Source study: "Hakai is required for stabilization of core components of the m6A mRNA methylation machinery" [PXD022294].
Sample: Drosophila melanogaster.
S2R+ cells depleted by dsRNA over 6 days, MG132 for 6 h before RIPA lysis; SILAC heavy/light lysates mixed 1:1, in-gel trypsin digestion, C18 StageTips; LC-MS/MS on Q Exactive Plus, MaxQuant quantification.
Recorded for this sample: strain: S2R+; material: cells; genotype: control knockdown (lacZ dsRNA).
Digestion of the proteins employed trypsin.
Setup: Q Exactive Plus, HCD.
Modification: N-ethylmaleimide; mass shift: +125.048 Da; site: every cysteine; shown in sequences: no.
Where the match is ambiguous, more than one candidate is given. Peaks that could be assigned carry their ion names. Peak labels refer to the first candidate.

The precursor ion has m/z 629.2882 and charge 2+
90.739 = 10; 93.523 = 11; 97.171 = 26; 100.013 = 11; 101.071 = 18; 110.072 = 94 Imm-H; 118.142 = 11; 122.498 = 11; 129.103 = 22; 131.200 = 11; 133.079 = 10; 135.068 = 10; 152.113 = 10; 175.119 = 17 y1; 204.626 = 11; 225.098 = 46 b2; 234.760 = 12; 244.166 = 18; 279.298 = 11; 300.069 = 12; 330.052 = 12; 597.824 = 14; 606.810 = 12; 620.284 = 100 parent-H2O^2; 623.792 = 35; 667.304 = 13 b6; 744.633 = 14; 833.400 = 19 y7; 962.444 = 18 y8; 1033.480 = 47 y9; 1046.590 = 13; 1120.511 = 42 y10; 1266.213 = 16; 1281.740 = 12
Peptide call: HSAELEAQ[+0.9840]SER - 90%
Modified residues: deamidation on Q8
Explained intensity: 53%
Cleavages seen: 6 of 10
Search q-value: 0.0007
Measured neutral mass: 1256.562 Da
Order not fixed by the main ion series: L5-E6, A7-E10